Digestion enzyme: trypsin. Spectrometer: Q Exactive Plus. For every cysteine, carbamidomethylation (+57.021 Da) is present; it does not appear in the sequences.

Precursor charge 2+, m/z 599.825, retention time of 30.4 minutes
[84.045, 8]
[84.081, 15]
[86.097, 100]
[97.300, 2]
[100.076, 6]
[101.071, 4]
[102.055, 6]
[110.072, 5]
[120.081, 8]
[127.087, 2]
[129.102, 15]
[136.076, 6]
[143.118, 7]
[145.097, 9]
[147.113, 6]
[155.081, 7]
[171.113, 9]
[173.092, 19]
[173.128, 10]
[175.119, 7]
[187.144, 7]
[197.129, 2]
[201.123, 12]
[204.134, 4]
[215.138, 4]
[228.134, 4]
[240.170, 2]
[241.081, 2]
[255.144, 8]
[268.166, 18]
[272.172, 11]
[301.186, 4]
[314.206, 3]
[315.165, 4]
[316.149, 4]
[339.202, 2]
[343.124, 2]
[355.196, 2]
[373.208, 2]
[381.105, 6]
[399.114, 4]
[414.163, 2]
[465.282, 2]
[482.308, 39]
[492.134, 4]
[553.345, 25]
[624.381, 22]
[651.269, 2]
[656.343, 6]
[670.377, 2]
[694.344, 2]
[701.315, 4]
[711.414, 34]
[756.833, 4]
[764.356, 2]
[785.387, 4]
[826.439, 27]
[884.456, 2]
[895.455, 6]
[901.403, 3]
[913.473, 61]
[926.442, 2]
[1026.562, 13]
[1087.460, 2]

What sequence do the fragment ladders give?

The neutral mass of the precursor (m/z 599.825, 2+) is 1197.635 Da.

y-ion ladder, read starting at the C-terminus, from H2O plus a proton (19.018):
y1 175.119: +156.101 = R
y2 272.172: +97.053 = P
y4 482.308: +210.136 = a gap that fits L/I + P (order open)
y5 553.345: +71.037 = A
y6 624.381: +71.036 = A
y7 711.414: +87.033 = S
y8 826.439: +115.025 = D
y9 913.473: +87.034 = S
y10 1026.562: +113.089 = L/I
Mass difference, last y ion to MH+: 172.08 = a gap that fits A + T (order open)

b ladder, starting at 1.007 for a proton, read from the N-terminus:
b2 173.092: +172.085 = a gap that fits A + T (order open)
b4 373.208: +200.116 = a gap that fits L/I + S, or T + V (order open)

Putting the steps together: (172.085 Da)LSDSAA(210.136 Da)PR. This is not a full sequence. L = Leu or Ile.

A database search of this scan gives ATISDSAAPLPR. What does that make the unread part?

AT weighs 172.085, for the gap of 172.085.
PL weighs 210.137, for the gap of 210.136.
Calculated mass 1197.635 Da; observed 1197.635 Da.

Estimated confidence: confident
What each peak is:
86.10,L/I immonium
145.10,a2
155.08,b2-H2O
173.09,b2
173.13,internal IS-CO
175.12,y1
187.14,internal TI-CO
197.13,internal TI-H2O
201.12,internal IS
215.14,internal TI
255.14,y2-NH3
268.17,b3-H2O
272.17,y2
316.15,internal ISD
355.20,b4-H2O
373.21,b4
465.28,y4-NH3
482.31,y4
553.35,y5
624.38,y6
711.41,y7
826.44,y8
895.46,y9-H2O
913.47,y9
1026.56,y10